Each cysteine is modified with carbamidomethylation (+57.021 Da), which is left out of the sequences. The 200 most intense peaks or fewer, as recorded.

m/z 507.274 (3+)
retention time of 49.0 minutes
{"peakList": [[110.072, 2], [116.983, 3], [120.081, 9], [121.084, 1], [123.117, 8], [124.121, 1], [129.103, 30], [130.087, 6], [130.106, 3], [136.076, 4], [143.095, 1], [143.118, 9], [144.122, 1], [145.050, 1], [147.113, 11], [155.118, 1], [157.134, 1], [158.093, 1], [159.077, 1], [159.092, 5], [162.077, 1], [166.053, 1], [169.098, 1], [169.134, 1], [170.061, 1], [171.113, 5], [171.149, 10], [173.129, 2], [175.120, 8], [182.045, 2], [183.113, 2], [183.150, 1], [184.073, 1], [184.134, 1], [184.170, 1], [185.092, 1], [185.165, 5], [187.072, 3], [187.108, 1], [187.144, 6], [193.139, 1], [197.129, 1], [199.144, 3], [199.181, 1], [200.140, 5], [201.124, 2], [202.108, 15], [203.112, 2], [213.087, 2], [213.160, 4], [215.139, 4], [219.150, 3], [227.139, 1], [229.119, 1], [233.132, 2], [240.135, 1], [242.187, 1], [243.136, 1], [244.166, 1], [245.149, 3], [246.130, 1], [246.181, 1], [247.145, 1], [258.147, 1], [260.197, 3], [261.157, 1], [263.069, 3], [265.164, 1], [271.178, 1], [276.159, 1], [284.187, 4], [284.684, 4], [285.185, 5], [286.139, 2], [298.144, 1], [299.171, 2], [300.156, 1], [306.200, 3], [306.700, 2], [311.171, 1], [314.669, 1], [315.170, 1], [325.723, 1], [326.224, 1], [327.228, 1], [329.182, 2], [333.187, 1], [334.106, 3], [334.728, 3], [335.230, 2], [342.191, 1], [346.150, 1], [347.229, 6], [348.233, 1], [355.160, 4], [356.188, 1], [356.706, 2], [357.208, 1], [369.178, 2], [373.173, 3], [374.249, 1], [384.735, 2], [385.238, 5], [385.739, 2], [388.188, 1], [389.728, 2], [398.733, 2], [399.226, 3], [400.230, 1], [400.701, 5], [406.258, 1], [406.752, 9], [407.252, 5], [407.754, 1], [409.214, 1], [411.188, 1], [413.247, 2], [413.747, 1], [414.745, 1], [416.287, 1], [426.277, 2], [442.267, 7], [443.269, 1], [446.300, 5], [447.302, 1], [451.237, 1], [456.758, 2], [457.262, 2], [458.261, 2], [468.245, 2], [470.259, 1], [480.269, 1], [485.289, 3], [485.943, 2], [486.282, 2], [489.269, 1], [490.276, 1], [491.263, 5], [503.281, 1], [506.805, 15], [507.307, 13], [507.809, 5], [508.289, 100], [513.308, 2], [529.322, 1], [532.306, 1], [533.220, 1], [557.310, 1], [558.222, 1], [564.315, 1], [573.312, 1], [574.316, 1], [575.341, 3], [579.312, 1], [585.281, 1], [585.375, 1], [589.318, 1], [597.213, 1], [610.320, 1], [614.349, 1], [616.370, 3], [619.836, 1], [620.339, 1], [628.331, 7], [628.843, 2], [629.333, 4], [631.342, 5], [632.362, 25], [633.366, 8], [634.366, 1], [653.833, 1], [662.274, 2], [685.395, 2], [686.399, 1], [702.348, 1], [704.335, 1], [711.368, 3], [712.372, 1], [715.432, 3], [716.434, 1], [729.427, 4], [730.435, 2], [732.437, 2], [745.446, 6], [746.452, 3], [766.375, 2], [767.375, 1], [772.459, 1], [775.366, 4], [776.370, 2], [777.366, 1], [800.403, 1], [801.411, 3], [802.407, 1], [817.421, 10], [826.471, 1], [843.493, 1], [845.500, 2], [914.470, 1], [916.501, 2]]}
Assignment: AKELADM[+15.9949]IGEVSIK
ID confidence: very strong, 99%
Not ruled out: none
Mods: oxidation on M7 | Molecular formula: C65H114N16O23S | Intensity explained: 28% | Organism: Ectocarpus siliculosus
Peak labels: {"129.103": "y1-H2O", "130.087": "y1-NH3", "130.106": "y1-H2O 13C", "147.113": "y1", "183.113": "b2-NH3", "200.140": "b2", "215.139": "y4-NH3 2+", "242.187": "y2-H2O", "260.197": "y2", "286.139": "internal-GEV", "300.156": "internal-LAD", "311.171": "b3-H2O", "314.669": "b6 2+", "315.170": "b6 2+ 13C", "329.182": "b3", "334.106": "internal-ADM[+15.9949]", "347.229": "y3", "348.233": "y3 13C", "373.173": "internal-GEVS", "388.188": "b7 2+", "399.226": "internal-IGEV", "400.230": "internal-IGEV 13C", "442.267": "b4", "443.269": "b4 13C", "446.300": "y4", "447.302": "y4 13C", "485.943": "parent-CH4SO 3+", "513.308": "b5", "575.341": "y5", "610.320": "b6-H2O", "614.349": "y6-H2O", "628.331": "b6", "629.333": "b6 13C", "632.362": "y6", "633.366": "y6 13C", "634.366": "y6 13C2", "711.368": "b7-CH4SO", "712.372": "b7-CH4SO 13C", "745.446": "y7", "746.452": "y7 13C", "775.366": "b7", "776.370": "b7 13C", "777.366": "b7 13C2"}

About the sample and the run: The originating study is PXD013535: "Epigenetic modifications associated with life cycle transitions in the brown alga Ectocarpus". Taxonomy: Ectocarpus siliculosus. Sample details: strain: Ec32; material: histones from isolated nuclei; extract: acid-extracted histones, SDS-PAGE gel band, protease digest. Digestion of the proteins employed trypsin. Instrument: Q Exactive HF-X (fragmentation by HCD).